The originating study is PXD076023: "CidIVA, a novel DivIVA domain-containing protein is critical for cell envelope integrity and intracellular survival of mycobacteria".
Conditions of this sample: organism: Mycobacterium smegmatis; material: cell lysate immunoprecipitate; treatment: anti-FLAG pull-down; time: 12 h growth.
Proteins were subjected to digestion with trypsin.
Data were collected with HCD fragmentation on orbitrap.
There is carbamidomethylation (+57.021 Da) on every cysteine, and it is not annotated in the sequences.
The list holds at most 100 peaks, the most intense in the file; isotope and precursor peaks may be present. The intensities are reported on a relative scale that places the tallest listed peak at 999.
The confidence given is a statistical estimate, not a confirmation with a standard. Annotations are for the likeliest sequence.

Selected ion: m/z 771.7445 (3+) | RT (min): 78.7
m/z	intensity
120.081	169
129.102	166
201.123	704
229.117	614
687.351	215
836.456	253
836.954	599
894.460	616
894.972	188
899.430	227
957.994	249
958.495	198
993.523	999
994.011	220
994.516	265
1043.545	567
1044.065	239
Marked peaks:
894.460 → y8
836.456 → y16^2
957.994 → y18^2 +QD
993.523 → y19^2 +A
229.117 → b2 +EV
899.430 → b9
201.123 → a2
120.081 → imm(F)
958.495 → y18^2 iso1
Leading candidate: EVVAQDTGVPRPGLSTIFSPSR
Confidence in the match: 90%
Calculated mass: 2312.2125 Da
Intensity explained: 62%
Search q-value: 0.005
Measured neutral mass: 2312.212 Da
Order not shown by the fragments: E1-V2, Q5-D6, T7-V9, P10-L14, S15-R22